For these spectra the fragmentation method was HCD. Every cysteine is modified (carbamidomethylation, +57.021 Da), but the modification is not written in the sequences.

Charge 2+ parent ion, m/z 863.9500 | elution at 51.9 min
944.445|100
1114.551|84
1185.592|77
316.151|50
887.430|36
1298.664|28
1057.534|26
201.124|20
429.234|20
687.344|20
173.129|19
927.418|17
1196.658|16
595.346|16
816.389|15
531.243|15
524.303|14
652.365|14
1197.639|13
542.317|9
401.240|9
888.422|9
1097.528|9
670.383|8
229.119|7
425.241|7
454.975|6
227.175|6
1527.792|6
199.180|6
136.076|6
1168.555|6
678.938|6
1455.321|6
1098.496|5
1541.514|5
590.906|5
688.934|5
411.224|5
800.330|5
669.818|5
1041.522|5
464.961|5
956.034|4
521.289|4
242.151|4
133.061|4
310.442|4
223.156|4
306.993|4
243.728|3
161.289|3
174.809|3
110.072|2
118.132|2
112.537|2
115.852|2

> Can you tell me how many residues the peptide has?
17 residues in total.

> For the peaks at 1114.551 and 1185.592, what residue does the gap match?
The interval measures 71.041 and matches alanine (A), residue mass 71.037.

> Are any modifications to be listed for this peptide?
No modifications to list.

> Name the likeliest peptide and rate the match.
TVDLLAGLGAERPETAN (99%)

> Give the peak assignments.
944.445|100 y9
1114.551|84 y11
1185.592|77 y12
316.151|50 b3
887.430|36 y8
1298.664|28 y13
1057.534|26 y10
201.124|20 b2
429.234|20 b4
687.344|20 y6
173.129|19 a2
927.418|17 y9-NH3
1196.658|16 b12
595.346|16 b6-H2O
816.389|15 y7
531.243|15 y5
524.303|14 b5-H2O
652.365|14 b7-H2O
1197.639|13 ?
542.317|9 b5
401.240|9 a4
888.422|9 ?
1097.528|9 y11-NH3
670.383|8 b7
229.119|7 int(DL)
425.241|7 ?
454.975|6 ?
227.175|6 int(LL)
1527.792|6 ?
199.180|6 int(LL-CO)
136.076|6 ?
1168.555|6 y12-NH3
678.938|6 ?
1455.321|6 ?
1098.496|5 ?
1541.514|5 ?
590.906|5 ?
688.934|5 ?
411.224|5 b4-H2O
800.330|5 ?
669.818|5 ?
1041.522|5 ?
464.961|5 ?
956.034|4 ?
521.289|4 ?
242.151|4 int(LAG)
133.061|4 y1
310.442|4 ?
223.156|4 ?
306.993|4 ?
243.728|3 ?
161.289|3 ?
174.809|3 ?
110.072|2 ?
118.132|2 ?
112.537|2 ?
115.852|2 ?

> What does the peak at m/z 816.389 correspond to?
Ion: y7. m/z: 816.389. Corresponds to the last 7 residues (ERPETAN), charge 1+.

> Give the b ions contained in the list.
b2, b3, b4, b5, b7 and b12.

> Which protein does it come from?
Trafficking protein particle complex subunit 10 (TRAPPC10, P48553), residues 419 to 435.

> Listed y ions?
y1, y5, y6, y7, y8, y9, y10, y11, y12 and y13.